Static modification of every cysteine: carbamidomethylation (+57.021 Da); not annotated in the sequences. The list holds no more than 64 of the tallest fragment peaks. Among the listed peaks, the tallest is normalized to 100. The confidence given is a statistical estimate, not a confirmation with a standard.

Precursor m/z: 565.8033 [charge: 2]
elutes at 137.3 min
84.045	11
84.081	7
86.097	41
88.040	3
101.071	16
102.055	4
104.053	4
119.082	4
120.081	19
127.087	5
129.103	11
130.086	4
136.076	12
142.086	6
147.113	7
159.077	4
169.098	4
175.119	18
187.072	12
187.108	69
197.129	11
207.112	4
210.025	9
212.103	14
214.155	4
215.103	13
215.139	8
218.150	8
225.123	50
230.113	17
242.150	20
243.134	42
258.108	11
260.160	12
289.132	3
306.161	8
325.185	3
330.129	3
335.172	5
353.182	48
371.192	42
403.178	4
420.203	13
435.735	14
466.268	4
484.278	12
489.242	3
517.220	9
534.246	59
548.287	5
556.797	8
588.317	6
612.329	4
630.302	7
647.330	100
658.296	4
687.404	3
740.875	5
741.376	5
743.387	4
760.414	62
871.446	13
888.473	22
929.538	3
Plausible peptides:
1. LEQLEKENK [45%]
2. LEQIEKENK [45%]
3. something unlisted [10%]
Observed mass: 1129.592 Da
Assigned peaks, taking the likeliest candidate: [(647.330, "y5"), (760.414, "y6"), (225.123, "b2-H2O"), (353.182, "b3-H2O"), (243.134, "b2"), (371.192, "b3"), (86.097, "L/I immonium"), (888.473, "y7"), (242.150, "internal QL"), (230.113, "internal EQ-CO"), (101.071, "Q immonium"), (435.735, "b7++"), (871.446, "y7-NH3"), (484.278, "b4"), (258.108, "internal EQ"), (84.045, "E-H2O immonium"), (129.103, "y1-H2O"), (556.797, "precursor-H2O++"), (215.139, "a2"), (147.113, "y1"), (630.302, "y5-NH3"), (84.081, "K-NH3 immonium"), (102.055, "E immonium"), (743.387, "y6-NH3"), (130.086, "y1-NH3"), (466.268, "b4-H2O"), (214.155, "internal QL-CO")]

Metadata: This one is from Homo sapiens. Conditions of this sample: material: reconstructed human epidermis. Proteins were cut into peptides with trypsin. The instrument was Q Exactive HF.